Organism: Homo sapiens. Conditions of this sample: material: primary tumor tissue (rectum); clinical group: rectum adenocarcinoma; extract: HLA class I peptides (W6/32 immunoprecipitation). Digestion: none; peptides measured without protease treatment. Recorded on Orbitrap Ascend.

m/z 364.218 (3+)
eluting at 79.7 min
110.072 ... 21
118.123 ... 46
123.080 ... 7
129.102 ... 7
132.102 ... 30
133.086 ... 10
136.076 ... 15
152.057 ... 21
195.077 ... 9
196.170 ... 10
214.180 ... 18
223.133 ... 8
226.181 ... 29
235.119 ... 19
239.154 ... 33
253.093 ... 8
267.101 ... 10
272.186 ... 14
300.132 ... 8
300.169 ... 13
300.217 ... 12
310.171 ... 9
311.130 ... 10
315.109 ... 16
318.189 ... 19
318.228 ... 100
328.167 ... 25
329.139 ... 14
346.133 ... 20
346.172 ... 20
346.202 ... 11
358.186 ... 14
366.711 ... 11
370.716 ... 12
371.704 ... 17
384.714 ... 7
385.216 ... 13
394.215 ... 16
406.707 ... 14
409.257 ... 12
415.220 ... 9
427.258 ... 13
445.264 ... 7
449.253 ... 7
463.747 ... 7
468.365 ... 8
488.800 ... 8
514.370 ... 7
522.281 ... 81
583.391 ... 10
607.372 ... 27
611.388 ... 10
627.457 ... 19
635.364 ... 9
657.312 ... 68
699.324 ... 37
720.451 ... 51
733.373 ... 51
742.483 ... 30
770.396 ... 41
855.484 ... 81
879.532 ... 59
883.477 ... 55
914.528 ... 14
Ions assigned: 132.102 y1+ +L, 514.370 y4+ +RLL, 627.457 y5+ +I, 742.483 y6+ +D, 879.532 y7+ +H, 488.800 y8++ +P, 733.373 b6+, 195.077 b2-NH3+, 358.186 b6-H2O++, 415.220 b7-NH3++, 110.072 H immonium
Peptide call: NPHDIRLLL
Probability correct: 75%
Other contenders: NPHDIRLIL (prob. 25%)
I/L variants: identical fragment masses.